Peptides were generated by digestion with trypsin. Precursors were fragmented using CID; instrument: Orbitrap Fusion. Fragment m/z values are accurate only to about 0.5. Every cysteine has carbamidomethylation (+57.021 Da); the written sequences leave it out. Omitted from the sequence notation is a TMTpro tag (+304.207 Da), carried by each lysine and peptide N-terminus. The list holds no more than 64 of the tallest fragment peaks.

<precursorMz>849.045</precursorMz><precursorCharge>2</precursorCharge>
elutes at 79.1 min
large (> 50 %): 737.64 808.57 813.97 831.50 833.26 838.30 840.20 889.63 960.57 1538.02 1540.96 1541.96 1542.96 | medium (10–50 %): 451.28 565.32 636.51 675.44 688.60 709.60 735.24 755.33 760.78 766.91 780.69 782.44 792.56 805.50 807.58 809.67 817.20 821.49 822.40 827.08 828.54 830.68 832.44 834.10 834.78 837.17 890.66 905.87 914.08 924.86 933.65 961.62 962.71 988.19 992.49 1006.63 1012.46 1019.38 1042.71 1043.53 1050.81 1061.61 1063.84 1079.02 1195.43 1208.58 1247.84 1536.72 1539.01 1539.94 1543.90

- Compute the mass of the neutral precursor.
  In daltons, 1696.075, from (m/z − 1.00728) × 2.

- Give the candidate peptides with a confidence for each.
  {"KAPGVANK": 0.99}

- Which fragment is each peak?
  451.28 -> y1 | 565.32 -> y2 | 636.51 -> y3 | 709.60 -> a1 | 735.24 -> y4 | 737.64 -> b1 | 780.69 -> a2 | 792.56 -> y5 | 808.57 -> b2 | 809.67 -> b2 iso1 | 840.20 -> parent-18^2 | 889.63 -> y6 | 890.66 -> y6 iso1 | 960.57 -> y7 | 961.62 -> y7 iso1 | 962.71 -> b4 | 1061.61 -> b5

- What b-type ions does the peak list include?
  b1, b2, b4 and b5.

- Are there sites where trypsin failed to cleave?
  Missed cleavages: 1; C-terminal to K1.

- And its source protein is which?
  Coxsackievirus and adenovirus receptor (CXADR, P78310), residues 124 to 131.